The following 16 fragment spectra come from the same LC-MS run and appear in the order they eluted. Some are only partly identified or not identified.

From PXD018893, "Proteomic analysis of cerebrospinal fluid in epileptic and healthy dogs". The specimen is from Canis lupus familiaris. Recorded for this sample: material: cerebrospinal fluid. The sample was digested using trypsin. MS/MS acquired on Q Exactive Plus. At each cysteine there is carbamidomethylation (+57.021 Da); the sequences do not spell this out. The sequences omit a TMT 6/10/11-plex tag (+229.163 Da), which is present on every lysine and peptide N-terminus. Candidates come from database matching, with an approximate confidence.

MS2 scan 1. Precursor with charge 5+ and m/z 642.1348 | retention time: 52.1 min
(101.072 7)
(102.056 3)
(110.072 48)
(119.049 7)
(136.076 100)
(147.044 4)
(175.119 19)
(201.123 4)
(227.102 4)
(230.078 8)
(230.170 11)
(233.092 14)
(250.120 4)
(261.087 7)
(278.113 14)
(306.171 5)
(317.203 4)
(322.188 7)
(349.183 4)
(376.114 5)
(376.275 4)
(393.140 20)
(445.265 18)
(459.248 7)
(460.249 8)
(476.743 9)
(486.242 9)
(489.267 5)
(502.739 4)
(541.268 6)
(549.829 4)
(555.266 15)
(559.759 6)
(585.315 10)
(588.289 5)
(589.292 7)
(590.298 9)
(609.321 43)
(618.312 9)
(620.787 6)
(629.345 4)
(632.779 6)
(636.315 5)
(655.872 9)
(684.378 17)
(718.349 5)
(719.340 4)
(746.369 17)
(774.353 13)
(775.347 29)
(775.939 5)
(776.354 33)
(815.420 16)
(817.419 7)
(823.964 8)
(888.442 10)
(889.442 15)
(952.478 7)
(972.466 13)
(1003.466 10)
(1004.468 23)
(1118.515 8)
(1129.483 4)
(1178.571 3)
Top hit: SQPSQPSDHHETPPAAPDKNPQNIR (confidence 0.60)
Fragment annotation: 175.119 y1, 549.829 y7++, 655.872 y9++, 823.964 y13++, 817.419 y20+++, 317.203 b1, 445.265 b2, 629.345 b4, 588.289 b9-H2O++, 101.072 Imm-Q, 102.056 Imm-E, 110.072 Imm-H, 230.170 whole tag

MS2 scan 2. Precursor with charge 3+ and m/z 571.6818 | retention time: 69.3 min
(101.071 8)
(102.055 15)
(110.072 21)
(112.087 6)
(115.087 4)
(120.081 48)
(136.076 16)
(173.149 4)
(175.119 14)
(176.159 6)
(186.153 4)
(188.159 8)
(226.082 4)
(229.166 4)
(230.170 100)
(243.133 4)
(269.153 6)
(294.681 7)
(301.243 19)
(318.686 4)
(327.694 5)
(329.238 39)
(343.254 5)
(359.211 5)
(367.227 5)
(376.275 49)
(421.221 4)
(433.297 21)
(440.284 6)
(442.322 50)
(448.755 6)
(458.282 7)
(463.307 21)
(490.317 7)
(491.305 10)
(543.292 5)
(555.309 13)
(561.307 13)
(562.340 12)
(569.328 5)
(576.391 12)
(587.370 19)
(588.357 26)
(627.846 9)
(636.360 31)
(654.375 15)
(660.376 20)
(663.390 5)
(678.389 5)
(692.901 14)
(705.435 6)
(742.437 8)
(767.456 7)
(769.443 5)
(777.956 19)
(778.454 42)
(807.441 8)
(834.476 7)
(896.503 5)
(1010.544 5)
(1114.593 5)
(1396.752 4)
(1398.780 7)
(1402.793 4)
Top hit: no confident match

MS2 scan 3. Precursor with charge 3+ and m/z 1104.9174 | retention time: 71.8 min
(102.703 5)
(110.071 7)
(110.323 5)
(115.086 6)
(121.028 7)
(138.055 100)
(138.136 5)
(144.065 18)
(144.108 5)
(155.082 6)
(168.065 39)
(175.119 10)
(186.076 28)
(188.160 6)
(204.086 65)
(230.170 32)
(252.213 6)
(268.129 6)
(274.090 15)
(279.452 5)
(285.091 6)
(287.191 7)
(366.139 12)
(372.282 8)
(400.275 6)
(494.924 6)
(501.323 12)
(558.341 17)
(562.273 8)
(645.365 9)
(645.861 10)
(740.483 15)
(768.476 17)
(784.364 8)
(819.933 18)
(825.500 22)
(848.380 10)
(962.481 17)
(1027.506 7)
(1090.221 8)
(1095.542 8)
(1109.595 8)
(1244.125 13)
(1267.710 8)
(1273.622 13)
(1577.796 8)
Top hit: unassigned

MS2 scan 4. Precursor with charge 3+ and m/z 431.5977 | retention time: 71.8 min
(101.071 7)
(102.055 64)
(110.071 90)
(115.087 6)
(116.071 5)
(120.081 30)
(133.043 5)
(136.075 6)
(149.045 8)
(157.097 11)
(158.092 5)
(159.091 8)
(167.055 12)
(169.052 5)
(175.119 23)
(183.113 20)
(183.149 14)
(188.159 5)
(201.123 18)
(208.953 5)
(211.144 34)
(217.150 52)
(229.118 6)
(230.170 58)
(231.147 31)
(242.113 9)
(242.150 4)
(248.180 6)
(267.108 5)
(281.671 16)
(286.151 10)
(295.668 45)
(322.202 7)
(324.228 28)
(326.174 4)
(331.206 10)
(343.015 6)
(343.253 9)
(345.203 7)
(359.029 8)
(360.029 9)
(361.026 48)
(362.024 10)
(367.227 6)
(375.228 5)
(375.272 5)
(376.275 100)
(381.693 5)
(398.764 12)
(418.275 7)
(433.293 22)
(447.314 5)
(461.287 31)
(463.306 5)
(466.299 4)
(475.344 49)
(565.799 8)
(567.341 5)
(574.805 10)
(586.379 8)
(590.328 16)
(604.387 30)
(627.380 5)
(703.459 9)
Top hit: unassigned

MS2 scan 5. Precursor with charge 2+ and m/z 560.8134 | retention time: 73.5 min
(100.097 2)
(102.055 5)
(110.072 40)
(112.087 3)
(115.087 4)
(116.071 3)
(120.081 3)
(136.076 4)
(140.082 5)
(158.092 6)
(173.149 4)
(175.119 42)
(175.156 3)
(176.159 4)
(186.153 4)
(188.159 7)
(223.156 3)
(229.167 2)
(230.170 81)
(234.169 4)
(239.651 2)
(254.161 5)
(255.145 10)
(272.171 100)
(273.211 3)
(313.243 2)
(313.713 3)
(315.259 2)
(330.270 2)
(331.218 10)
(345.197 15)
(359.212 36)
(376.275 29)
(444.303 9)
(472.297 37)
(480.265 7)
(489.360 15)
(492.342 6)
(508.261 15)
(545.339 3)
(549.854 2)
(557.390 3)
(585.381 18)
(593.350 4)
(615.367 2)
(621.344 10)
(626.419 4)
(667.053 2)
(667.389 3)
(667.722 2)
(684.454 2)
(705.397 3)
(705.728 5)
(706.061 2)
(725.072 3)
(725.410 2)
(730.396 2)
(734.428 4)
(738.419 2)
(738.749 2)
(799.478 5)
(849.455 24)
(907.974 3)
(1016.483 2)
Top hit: DYIIDPR (confidence 0.75)
Fragment annotation: 175.119 y1, 272.171 y2, 345.197 b1, 508.261 b2, 621.344 b3, 734.428 b4, 849.455 b5, 158.092 y1-NH3, 254.161 y2-H2O, 255.145 y2-NH3, 480.265 a2, 593.350 a3, 112.087 Imm-R-NH3, 136.076 Imm-Y, 230.170 whole tag

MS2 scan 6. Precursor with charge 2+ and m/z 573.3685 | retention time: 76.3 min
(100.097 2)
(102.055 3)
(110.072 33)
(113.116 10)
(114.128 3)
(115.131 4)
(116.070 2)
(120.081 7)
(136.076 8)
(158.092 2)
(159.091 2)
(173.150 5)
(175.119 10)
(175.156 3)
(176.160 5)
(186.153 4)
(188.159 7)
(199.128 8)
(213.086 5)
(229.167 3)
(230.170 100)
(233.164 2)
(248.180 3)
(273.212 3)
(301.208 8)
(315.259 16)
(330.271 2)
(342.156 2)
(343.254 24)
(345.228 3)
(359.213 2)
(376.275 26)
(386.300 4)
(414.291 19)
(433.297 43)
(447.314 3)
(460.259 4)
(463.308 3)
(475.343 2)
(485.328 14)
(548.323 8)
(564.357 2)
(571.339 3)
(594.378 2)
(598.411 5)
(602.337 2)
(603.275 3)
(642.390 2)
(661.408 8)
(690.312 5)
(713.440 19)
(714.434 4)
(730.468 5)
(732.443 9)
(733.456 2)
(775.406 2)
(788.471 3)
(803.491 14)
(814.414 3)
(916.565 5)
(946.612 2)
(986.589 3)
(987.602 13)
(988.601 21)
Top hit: none found

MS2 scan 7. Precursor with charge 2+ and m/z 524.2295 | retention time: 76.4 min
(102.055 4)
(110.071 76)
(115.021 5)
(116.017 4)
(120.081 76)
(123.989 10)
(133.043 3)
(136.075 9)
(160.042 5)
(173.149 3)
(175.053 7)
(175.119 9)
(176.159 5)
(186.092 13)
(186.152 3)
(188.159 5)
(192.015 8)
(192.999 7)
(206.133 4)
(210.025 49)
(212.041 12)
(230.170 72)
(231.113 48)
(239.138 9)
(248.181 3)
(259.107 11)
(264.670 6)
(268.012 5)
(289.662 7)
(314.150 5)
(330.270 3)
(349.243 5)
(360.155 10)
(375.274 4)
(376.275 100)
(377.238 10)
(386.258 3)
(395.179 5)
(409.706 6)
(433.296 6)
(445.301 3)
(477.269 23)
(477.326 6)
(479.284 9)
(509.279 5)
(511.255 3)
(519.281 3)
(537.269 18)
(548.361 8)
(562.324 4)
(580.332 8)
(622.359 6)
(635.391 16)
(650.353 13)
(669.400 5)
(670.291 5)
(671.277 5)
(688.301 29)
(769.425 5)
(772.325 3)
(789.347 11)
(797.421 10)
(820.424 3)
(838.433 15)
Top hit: none found

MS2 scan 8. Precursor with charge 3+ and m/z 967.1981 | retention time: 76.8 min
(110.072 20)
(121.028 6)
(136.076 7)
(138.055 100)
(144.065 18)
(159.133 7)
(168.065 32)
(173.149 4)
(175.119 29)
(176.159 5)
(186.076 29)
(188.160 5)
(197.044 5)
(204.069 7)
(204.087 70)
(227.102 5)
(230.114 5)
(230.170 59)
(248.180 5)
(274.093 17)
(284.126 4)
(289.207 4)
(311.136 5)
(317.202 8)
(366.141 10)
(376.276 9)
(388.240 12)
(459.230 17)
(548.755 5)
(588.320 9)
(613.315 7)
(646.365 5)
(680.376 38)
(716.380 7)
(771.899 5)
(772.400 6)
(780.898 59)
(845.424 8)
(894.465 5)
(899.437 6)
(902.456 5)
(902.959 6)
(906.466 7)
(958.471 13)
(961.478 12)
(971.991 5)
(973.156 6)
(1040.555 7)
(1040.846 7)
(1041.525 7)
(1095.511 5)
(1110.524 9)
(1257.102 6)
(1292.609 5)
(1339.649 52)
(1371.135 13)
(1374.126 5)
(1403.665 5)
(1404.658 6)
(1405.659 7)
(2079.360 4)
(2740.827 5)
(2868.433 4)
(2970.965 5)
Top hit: no peptide assigned

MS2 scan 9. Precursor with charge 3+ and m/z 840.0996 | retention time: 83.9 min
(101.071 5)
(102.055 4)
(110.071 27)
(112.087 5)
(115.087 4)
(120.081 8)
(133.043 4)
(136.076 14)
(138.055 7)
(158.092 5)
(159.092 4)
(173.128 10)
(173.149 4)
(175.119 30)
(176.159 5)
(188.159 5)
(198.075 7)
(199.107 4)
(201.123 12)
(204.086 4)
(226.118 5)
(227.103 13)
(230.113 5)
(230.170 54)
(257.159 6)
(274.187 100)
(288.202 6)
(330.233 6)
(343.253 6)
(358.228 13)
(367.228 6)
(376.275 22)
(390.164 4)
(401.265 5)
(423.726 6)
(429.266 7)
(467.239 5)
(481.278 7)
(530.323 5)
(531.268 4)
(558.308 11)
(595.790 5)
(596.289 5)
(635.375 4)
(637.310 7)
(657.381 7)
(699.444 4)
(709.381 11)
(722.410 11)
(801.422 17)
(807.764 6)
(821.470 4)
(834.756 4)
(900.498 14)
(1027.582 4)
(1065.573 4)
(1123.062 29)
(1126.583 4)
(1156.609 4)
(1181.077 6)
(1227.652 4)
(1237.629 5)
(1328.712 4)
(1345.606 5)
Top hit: HNLDHSQETAEAQEVLQAIR (confidence 0.99)
Modifications: only the fixed ones
Formula: C103[13C]4H173N32[15N]O37
Intensity explained: 32%
Fragment annotation: 175.119 y1, 288.202 y2, 699.444 y6, 1027.582 y9, 1227.652 y11, 1328.712 y12, 367.228 b1, 709.381 b4, 423.726 b5++, 467.239 b6++, 531.268 b7++, 595.790 b8++, 158.092 y1-NH3, 637.310 b9-H2O++, 101.071 Imm-Q, 102.055 Imm-E, 110.071 Imm-H, 112.087 Imm-R-NH3, 230.170 whole tag, 596.289 b8++ M+1

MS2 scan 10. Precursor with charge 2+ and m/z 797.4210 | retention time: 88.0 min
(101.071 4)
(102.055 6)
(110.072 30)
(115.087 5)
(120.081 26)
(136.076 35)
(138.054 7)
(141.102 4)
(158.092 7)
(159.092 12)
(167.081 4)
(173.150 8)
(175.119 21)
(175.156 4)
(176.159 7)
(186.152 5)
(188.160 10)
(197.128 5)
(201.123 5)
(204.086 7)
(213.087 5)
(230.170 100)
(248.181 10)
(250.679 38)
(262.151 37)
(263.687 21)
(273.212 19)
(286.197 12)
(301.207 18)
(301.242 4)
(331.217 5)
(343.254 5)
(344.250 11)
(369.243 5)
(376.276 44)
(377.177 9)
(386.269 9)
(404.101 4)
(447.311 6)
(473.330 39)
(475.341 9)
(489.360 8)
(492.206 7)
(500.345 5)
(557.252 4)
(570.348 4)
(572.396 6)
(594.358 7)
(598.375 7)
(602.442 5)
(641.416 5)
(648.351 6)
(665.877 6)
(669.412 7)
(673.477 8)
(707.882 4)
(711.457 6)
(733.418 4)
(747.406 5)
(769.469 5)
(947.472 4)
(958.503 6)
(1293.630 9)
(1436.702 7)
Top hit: APSLLIYDDDSR (confidence 0.90)
Modifications: only the fixed ones
Formula: C67[13C]4H113N16[15N]O24
Intensity explained: 36%
Fragment annotation: 175.119 y1, 262.151 y2, 377.177 y3, 492.206 y4, 1293.630 y11, 301.207 b1, 598.375 b4, 711.457 b5, 158.092 y1-NH3, 273.212 a1, 136.076 Imm-Y, 230.170 whole tag

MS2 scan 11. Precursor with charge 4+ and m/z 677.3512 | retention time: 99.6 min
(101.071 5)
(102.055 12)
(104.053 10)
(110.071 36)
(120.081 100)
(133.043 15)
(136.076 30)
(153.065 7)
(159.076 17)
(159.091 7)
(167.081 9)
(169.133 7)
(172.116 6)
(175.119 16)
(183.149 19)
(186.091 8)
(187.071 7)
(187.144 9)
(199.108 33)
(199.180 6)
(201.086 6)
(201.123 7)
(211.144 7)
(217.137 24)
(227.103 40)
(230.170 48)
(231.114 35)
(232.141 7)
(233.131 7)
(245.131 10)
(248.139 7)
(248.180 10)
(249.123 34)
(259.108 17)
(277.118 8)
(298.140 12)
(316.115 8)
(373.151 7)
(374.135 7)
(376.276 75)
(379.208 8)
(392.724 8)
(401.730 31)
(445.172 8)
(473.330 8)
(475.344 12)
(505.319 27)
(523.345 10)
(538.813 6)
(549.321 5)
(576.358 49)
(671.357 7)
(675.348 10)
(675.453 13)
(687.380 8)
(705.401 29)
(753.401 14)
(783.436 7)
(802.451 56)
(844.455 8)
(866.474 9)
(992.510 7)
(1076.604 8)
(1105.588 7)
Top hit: not identified

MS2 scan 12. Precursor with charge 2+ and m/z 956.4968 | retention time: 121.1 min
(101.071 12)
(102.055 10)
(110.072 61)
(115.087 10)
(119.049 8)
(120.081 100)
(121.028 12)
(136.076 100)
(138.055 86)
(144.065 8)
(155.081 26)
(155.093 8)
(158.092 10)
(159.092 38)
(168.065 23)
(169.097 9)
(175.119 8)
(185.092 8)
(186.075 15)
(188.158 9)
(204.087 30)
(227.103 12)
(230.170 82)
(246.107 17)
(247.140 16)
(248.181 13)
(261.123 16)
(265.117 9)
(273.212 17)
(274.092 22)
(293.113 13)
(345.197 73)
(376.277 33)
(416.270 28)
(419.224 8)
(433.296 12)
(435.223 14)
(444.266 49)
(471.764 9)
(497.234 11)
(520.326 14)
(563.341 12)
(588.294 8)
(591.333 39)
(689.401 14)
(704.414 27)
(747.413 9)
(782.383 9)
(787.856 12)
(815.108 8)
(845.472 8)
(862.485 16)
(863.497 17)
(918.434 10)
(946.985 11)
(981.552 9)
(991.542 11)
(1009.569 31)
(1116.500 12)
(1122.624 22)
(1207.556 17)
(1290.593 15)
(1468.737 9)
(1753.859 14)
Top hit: none found

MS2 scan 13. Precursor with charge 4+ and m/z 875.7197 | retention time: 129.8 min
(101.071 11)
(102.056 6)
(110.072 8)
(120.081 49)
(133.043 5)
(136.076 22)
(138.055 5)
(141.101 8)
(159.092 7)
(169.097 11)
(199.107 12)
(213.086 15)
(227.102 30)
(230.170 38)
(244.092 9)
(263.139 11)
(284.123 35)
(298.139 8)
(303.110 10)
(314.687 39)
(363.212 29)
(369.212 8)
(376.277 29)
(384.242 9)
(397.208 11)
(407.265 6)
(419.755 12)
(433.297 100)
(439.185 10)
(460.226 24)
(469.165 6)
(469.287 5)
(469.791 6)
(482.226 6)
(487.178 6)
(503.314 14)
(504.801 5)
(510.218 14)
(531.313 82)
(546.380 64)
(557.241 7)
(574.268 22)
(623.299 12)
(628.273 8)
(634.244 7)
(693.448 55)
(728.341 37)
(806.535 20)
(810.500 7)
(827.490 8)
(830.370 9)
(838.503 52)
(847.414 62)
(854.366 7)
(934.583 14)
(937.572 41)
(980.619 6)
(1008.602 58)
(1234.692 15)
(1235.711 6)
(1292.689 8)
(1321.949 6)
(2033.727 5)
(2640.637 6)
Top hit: no peptide assigned

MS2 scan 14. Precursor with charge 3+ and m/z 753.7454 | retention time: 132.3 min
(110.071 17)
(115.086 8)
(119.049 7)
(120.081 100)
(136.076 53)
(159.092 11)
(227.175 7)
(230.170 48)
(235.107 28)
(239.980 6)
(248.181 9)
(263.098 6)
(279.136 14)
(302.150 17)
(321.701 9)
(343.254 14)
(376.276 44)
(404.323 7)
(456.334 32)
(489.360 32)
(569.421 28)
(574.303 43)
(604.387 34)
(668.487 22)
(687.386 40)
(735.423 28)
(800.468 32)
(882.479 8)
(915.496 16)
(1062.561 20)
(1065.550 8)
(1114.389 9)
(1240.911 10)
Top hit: no confident match

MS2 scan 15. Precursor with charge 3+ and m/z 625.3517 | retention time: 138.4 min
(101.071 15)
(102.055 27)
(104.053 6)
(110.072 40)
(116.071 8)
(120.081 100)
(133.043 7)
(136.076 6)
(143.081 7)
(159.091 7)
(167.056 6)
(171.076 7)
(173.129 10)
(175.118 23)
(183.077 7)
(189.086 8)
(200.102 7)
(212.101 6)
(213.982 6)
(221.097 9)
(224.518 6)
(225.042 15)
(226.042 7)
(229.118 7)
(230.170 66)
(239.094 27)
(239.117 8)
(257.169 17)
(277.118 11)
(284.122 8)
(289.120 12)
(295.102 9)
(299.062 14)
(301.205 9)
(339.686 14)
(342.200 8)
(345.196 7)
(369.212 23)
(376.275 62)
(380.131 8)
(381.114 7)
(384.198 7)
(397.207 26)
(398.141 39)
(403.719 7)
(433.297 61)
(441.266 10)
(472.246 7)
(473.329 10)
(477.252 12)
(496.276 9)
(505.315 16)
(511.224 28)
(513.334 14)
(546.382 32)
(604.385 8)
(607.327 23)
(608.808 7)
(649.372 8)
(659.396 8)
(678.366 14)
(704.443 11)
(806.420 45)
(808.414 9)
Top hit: none found

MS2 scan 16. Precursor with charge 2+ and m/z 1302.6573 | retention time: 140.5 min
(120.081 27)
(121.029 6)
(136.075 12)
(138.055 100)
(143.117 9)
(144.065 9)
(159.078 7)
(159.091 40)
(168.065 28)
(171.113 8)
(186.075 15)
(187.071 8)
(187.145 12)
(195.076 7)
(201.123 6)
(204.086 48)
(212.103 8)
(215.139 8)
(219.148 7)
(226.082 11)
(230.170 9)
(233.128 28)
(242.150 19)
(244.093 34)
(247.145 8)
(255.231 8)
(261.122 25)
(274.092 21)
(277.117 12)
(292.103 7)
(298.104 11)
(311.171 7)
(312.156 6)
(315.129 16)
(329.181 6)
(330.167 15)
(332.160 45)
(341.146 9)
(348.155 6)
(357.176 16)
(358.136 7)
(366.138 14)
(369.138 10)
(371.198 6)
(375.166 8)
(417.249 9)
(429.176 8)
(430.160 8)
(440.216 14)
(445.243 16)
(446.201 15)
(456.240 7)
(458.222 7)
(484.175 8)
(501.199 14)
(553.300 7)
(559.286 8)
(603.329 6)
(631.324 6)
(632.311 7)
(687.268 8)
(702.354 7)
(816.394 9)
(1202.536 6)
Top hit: no peptide assigned